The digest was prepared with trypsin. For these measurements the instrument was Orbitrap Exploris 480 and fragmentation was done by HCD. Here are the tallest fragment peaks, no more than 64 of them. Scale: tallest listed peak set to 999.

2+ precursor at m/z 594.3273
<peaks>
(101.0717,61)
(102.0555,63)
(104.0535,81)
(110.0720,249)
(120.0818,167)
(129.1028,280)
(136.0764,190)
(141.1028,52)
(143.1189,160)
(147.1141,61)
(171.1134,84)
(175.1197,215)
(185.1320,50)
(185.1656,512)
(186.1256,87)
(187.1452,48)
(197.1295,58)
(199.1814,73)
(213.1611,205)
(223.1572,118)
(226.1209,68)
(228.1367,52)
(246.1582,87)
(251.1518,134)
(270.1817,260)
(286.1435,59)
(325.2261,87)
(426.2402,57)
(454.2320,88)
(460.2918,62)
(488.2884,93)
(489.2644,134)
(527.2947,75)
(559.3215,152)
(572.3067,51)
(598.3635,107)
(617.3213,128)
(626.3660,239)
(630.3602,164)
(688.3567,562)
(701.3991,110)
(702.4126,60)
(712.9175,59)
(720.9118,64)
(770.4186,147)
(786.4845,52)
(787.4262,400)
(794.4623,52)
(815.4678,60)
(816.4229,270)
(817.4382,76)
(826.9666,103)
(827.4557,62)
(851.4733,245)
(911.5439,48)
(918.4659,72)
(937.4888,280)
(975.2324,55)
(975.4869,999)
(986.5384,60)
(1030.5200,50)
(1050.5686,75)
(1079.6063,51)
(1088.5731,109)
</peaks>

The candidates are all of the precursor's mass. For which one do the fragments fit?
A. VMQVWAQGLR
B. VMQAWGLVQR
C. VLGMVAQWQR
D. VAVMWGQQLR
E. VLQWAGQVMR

C = VLGMVAQWQR. For the b and y ions, the match counts are 2 for A, 2 for B, 10 for C, 6 for D and 5 for E.

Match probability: 99%
Fragment annotation: 101.07 Q immonium | 104.05 M immonium | 143.12 int LG-28 | 171.11 int LG | 175.12 y1 | 185.17 a2 | 213.16 b2 | 270.18 b3 | 489.26 y3 | 617.32 y4 | 688.36 y5 | 787.43 y6 | 918.47 y7 | 975.49 y8 | 1088.57 y9